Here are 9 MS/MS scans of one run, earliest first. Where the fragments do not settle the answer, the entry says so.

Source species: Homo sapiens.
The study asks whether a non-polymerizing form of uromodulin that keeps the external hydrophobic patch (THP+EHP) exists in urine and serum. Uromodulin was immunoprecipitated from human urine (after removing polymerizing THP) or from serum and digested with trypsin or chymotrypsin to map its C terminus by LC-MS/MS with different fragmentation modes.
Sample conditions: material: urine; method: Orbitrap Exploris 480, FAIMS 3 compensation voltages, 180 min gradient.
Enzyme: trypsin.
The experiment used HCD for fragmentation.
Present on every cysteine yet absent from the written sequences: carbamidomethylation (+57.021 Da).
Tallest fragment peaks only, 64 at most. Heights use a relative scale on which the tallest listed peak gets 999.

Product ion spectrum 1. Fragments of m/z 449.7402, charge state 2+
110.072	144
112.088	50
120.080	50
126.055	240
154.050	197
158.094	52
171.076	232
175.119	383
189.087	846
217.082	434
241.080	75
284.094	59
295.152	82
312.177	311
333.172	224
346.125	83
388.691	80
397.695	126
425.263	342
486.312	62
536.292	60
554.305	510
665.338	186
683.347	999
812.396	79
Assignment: SEKELHR (confidence 99%)
Mods: none
Chemical formula: C37H63N13O13
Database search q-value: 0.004
Taxon: Homo sapiens
Marked peaks: [(110.07, "Imm-H"), (112.09, "Imm-R-NH3"), (158.09, "y1-NH3+"), (175.12, "y1+"), (189.09, "a2+"), (217.08, "b2+"), (295.15, "y2-NH3+"), (312.18, "y2+"), (425.26, "y3+"), (536.29, "y4-H2O+"), (554.31, "y4+")]

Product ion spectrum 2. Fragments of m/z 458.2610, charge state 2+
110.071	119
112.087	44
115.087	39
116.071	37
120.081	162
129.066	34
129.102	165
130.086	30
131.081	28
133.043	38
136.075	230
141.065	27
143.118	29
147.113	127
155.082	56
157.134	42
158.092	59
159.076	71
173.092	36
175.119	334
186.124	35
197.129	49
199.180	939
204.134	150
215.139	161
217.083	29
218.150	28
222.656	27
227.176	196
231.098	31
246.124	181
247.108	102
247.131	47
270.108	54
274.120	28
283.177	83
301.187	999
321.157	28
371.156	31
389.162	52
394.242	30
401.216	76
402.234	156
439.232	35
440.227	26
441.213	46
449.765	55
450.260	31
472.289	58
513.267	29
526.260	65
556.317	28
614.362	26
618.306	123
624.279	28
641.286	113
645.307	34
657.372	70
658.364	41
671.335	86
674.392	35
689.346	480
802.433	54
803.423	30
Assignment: LIASETPGK (confidence 99%)
Mods: none
Chemical formula: C40H70N10O14
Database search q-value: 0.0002
Taxon: Homo sapiens
Marked peaks: [(129.10, "y1-H2O+"), (130.09, "y1-NH3+"), (131.08, "internal-AS-CO"), (141.07, "internal-AS-H2O"), (147.11, "y1+"), (155.08, "internal-PG"), (159.08, "internal-AS"), (186.12, "y2-H2O+"), (199.18, "a2+"), (204.13, "y2+"), (217.08, "internal-SE"), (227.18, "b2+"), (231.10, "internal-ET"), (283.18, "y3-H2O+"), (301.19, "y3+"), (402.23, "y4+"), (513.27, "y5-H2O+"), (618.31, "y6+"), (671.34, "y7-H2O+"), (689.35, "y7+"), (802.43, "y8+")]

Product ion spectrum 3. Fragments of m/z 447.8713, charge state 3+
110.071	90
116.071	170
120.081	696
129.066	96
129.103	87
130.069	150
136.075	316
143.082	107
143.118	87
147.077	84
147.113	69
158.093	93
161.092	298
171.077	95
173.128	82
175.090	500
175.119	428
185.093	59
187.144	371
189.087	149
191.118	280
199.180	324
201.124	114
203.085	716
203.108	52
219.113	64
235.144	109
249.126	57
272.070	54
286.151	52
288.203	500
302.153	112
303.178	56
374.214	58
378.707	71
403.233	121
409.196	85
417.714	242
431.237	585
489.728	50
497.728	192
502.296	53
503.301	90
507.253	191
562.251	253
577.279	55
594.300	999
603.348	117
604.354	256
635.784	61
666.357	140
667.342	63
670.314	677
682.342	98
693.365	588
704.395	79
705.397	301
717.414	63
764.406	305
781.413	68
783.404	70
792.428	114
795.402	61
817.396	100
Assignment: AFECPENYRR (confidence 90%)
Mods: only the fixed ones
Chemical formula: C57H84N18O18S
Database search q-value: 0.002
Taxon: Homo sapiens
Marked peaks: [(120.08, "Imm-F"), (136.08, "Imm-Y"), (158.09, "y1-NH3+"), (175.12, "y1+"), (191.12, "a2+"), (219.11, "b2+"), (417.71, "y6++"), (497.73, "y7++"), (562.25, "y8++"), (635.78, "y9++"), (817.40, "y6-NH3+")]

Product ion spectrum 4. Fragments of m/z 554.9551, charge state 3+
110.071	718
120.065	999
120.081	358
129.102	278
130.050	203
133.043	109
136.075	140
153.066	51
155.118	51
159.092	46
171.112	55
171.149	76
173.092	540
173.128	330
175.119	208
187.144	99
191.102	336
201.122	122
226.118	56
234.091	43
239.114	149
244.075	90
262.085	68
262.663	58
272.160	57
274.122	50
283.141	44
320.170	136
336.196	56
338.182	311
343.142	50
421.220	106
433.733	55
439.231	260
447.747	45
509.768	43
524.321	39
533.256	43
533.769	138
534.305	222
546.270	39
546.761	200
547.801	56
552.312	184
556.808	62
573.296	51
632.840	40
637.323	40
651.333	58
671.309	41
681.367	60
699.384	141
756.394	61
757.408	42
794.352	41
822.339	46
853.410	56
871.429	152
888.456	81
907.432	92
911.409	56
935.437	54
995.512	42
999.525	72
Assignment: SLHTLFGDKLCTVAT (confidence 99%)
Mods: only the fixed ones
Chemical formula: C73H119N19O23S
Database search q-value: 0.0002
Taxon: Homo sapiens
Marked peaks: [(110.07, "Imm-H"), (120.07, "y1+"), (120.08, "Imm-F"), (133.04, "Imm-C(cam)"), (171.11, "internal-VA"), (173.09, "y2-H2O+"), (173.13, "a2+"), (191.10, "y2+"), (201.12, "b2+"), (234.09, "internal-CT-CO"), (239.11, "internal-HT"), (244.08, "internal-CT-H2O"), (262.09, "internal-CT"), (272.16, "y3-H2O+"), (274.12, "internal-LC"), (320.17, "b3-H2O+"), (338.18, "b3+"), (421.22, "b4-H2O+"), (439.23, "b4+"), (524.32, "a5+"), (534.31, "b5-H2O+"), (547.80, "b10-H2O++"), (552.31, "b5+"), (556.81, "b10++"), (681.37, "b6-H2O+"), (699.38, "b6+"), (871.43, "b8+"), (999.53, "b9+")]

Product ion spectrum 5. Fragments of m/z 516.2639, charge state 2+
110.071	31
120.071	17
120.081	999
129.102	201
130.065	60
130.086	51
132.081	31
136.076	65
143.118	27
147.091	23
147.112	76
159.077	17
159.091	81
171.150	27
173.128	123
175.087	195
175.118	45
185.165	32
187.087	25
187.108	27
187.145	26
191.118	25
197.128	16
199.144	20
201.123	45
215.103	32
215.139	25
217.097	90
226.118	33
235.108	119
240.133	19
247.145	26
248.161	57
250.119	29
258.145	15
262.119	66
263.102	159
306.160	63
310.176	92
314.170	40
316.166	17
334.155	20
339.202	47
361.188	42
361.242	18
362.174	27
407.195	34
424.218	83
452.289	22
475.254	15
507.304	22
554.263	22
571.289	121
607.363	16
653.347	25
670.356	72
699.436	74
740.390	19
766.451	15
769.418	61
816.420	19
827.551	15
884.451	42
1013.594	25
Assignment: FDVVFNYK (confidence 99%)
Mods: none
Chemical formula: C51H70N10O13
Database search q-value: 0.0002
Taxon: Homo sapiens
Marked peaks: [(120.08, "Imm-F"), (129.10, "y1-H2O+"), (130.09, "y1-NH3+"), (136.08, "Imm-Y"), (147.11, "y1+"), (171.15, "internal-VV-CO"), (187.11, "internal-DV-CO"), (199.14, "internal-VV"), (215.10, "internal-DV"), (235.11, "a2+"), (247.15, "internal-VF"), (262.12, "internal-FN"), (263.10, "b2+"), (310.18, "y2+"), (314.17, "internal-DVV"), (361.19, "internal-VFN"), (362.17, "b3+"), (407.20, "y3-NH3+"), (424.22, "y3+"), (554.26, "y4-NH3+"), (571.29, "y4+"), (670.36, "y5+"), (769.42, "y6+"), (884.45, "y7+")]

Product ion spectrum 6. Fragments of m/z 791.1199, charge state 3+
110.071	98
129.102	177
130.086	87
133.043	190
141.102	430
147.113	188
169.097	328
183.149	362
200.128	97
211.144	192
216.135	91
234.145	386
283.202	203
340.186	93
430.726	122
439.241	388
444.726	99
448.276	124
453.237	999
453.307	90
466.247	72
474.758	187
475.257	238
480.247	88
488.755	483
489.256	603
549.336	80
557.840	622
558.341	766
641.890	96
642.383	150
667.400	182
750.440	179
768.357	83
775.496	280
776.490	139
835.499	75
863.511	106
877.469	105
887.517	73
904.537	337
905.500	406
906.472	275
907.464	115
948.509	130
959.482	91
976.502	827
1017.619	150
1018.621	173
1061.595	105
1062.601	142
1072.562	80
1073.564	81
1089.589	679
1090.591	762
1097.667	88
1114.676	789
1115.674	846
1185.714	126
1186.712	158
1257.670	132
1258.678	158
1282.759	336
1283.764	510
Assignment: unidentified

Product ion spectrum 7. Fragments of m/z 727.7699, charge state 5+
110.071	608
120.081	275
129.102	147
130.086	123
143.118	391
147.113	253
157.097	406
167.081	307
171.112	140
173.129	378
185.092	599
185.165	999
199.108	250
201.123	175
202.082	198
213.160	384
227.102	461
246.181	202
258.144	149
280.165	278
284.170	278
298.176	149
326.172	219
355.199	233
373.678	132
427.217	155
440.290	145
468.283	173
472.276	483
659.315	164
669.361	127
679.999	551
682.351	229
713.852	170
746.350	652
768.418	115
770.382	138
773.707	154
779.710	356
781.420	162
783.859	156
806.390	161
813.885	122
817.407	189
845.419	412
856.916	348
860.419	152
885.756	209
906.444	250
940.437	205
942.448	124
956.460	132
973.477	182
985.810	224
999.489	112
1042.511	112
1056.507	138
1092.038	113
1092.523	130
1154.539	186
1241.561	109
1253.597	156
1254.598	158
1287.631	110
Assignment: VLPSLGISNVFTSHADLSGISN[Deamidated]HSNIQVSEM[Oxidation]VHK (confidence 75%); or VLPSLGISNVFTSHADLSGISNHSN[Deamidated]IQVSEM[Oxidation]VHK (confidence 10%)
Positional isomers that this scan does not fully resolve.
Taxon: Homo sapiens
Marked peaks (top candidate): [(110.07, "Imm-H"), (120.08, "Imm-F"), (129.10, "y1-H2O+"), (130.09, "y1-NH3+"), (147.11, "y1+"), (185.17, "a2+"), (213.16, "b2+"), (258.14, "internal-SLG"), (280.17, "internal-LPS-H2O"), (284.17, "y2+"), (298.18, "internal-LPS"), (355.20, "internal-PSLG"), (373.68, "y6++"), (468.28, "internal-PSLGI"), (659.32, "y5+"), (682.35, "y6-CH4SO+"), (746.35, "y6+"), (781.42, "y7-CH4SO+"), (813.89, "y14++"), (845.42, "y7+"), (885.76, "y24+++"), (942.45, "y17++"), (956.46, "y8-NH3+"), (973.48, "y8+"), (985.81, "y27+++"), (1042.51, "y29+++"), (1056.51, "y19++"), (1092.04, "y20++"), (1254.60, "y23++"), (1287.63, "y11+")]

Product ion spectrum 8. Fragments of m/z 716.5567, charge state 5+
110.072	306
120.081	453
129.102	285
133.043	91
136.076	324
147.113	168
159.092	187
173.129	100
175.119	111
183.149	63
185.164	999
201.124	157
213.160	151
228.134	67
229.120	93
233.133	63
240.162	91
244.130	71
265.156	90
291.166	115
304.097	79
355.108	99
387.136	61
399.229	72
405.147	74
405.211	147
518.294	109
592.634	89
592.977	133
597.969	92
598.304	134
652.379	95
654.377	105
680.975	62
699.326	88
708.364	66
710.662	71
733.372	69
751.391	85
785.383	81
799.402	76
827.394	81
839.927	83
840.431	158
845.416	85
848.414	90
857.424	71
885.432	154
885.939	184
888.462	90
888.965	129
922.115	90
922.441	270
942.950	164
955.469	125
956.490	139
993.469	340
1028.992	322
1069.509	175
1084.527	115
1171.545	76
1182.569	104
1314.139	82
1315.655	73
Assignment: VIDGMTVVHSIELQATDGHDRPLTN[Deamidated]CSIINSGK (confidence 80%)
Marked peaks: [(110.07, "Imm-H"), (129.10, "y1-H2O+"), (133.04, "Imm-C(cam)"), (147.11, "y1+"), (185.16, "a2+"), (213.16, "b2+"), (291.17, "y3+"), (304.10, "internal-DGM"), (405.15, "internal-DGMT"), (405.21, "y4+"), (518.29, "y5+"), (848.41, "y15-NH3++"), (885.43, "y16++"), (885.94, "y16++ iso1"), (922.12, "y25+++"), (942.95, "y17++"), (993.47, "y9+"), (1028.99, "y19++"), (1084.53, "y30+++"), (1314.14, "y24++")]

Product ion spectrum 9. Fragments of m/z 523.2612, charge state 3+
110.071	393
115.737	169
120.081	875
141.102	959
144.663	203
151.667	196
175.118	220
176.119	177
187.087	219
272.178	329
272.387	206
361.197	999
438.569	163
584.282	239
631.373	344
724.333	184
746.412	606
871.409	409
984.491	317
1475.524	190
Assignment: IFGEHLFFTDWR (confidence 90%)
Mods: none
Chemical formula: C77H102N18O18
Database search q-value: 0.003
Taxon: Homo sapiens
Marked peaks: [(110.07, "Imm-H"), (120.08, "Imm-F"), (175.12, "y1+"), (361.20, "y2+"), (584.28, "b5+"), (724.33, "y5+"), (871.41, "y6+"), (984.49, "y7+")]